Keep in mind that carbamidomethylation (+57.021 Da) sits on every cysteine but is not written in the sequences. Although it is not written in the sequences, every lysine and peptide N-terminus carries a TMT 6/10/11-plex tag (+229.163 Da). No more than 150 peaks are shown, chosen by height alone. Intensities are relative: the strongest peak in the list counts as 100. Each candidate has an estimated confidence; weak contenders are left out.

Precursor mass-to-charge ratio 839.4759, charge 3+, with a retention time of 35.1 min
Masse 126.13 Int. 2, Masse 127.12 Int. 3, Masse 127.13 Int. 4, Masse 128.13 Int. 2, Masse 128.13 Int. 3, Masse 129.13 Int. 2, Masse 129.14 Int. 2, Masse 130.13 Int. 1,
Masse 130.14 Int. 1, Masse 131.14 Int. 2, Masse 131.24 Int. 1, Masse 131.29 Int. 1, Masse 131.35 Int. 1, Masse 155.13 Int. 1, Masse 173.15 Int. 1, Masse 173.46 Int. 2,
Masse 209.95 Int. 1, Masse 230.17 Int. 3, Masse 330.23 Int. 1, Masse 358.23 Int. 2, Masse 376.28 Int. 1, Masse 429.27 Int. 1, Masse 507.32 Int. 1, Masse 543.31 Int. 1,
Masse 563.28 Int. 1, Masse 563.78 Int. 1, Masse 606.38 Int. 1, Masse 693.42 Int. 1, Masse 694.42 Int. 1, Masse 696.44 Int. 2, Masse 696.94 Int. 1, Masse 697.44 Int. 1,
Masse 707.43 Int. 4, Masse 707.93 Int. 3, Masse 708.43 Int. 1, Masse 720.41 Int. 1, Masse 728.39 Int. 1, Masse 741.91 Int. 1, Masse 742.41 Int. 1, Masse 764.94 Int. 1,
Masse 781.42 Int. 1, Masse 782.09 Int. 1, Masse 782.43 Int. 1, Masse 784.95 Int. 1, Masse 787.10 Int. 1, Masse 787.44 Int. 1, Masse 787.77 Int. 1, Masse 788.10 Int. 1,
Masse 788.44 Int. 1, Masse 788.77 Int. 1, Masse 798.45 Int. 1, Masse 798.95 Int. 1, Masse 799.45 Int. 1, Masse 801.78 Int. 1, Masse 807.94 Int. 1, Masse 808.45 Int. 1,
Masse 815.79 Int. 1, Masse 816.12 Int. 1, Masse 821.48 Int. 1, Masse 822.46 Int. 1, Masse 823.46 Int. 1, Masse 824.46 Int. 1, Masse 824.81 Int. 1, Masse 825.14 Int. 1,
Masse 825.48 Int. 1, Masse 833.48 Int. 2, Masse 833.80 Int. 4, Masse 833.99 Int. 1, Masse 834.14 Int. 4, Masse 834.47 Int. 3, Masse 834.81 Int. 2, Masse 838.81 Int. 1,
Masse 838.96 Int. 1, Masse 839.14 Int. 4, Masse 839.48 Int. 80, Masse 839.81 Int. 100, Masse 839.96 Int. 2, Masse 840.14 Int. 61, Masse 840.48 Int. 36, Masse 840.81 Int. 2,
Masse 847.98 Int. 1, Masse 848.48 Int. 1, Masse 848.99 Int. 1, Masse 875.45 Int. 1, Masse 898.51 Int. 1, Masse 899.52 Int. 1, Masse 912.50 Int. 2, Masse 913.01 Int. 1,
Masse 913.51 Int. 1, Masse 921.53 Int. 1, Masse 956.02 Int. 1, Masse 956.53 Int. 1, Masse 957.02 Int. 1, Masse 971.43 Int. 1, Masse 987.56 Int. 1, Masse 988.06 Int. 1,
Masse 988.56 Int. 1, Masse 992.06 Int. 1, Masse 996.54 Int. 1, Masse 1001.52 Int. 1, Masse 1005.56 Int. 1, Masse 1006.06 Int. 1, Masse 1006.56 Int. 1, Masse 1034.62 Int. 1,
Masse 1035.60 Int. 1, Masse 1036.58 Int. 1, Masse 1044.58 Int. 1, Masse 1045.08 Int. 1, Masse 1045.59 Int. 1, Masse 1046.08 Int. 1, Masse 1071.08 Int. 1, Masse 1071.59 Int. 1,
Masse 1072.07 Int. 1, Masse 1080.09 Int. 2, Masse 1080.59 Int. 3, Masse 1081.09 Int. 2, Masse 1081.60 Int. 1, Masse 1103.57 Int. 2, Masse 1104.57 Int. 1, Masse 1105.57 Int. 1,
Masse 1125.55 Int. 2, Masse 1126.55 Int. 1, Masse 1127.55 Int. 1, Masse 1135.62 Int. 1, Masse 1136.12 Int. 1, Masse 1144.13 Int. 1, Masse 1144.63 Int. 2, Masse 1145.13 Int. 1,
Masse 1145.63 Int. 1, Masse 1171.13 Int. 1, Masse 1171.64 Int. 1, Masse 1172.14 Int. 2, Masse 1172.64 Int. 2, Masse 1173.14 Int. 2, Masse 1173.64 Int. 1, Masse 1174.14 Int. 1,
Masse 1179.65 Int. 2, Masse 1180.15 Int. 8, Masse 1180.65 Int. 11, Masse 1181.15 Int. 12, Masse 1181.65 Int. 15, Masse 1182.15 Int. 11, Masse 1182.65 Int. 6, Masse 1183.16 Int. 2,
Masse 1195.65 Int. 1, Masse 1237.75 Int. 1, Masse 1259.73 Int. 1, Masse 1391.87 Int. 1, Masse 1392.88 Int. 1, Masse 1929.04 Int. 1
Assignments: 839.81 precursor+++ isotope, 839.48 precursor+++, 840.14 precursor+++ 2nd isotope, 840.48 precursor+++ 3rd isotope, 834.14 precursor-NH3+++ isotope, 127.13 reporter, 707.43 int D[Cation:Na]KLV, 833.80 precursor-NH3+++, 128.13 reporter, 230.17 intact tag, 1080.59 y15++ isotope, 834.47 precursor-NH3+++ 2nd isotope, 127.12 reporter, 129.14 reporter, 1080.09 y15++, 126.13 reporter, 1125.55 b8, 131.14 reporter, 128.13 reporter, 912.50 b12++, 129.13 reporter, 696.44 y8++, 358.23 b1, 834.81 precursor-NH3+++ 3rd isotope, 1081.09 y15++ 2nd isotope, 833.48 precursor-H2O+++, 130.14 reporter, 693.42 y4, 913.01 b12++ isotope, 696.94 y8++ isotope, 376.28 y1, 1126.55 b8 isotope, 798.45 b10++, 130.13 reporter, 708.43 int D[Cation:Na]KLV isotope, 1045.08 y14++ isotope, 1006.06 b14++ isotope, 1081.60 y15++ 3rd isotope, 822.46 y5, 988.56 y13++ 2nd isotope, 913.51 b12++ 2nd isotope, 429.27 b2, 1005.56 b14++, 1044.58 y14++, 697.44 y8++ 2nd isotope, 848.48 b11++ isotope, 507.32 y2, 847.98 b11++, 694.42 y4 isotope, 988.06 y13++ isotope, 1045.59 y14++ 2nd isotope, 742.41 b9++ isotope, 1071.08 b15++, 330.23 a1, 741.91 b9++, 956.53 b13++ isotope, 1392.88 y8 isotope, 956.02 b13++, 987.56 y13++, 957.02 b13++ 2nd isotope, 1391.87 y8, 606.38 y3, 848.99 b11++ 2nd isotope, 543.31 b3, 821.48 y10++, 798.95 b10++ isotope, 1046.08 y14++ 3rd isotope, 1127.55 b8 2nd isotope, 764.94 y9++, 921.53 y6, 1006.56 b14++ 2nd isotope, 799.45 b10++ 2nd isotope, 728.39 b5, 720.41 y15+++, 823.46 y5 isotope, 1034.62 y7, 824.46 y5 2nd isotope, 875.45 b6, 996.54 b14-H2O++
Peptide call: QANGQFIDKLVESVMK, carrying a sodium ion in place of a proton (+21.982 Da) at an undetermined site - 0.90
Source protein: A-kinase anchor protein 4 (AKAP4, Q5JQC9)
Taxon: Homo sapiens
Precursor neutral mass: 2515.406 Da

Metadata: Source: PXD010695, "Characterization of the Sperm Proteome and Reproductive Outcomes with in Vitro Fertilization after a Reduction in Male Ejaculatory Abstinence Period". Sample from Homo sapiens. Recorded for this sample: material: sperm from semen; clinical group: normal. The protease here was trypsin. The mass spectrometer used was Orbitrap Fusion, with HCD as the fragmentation method.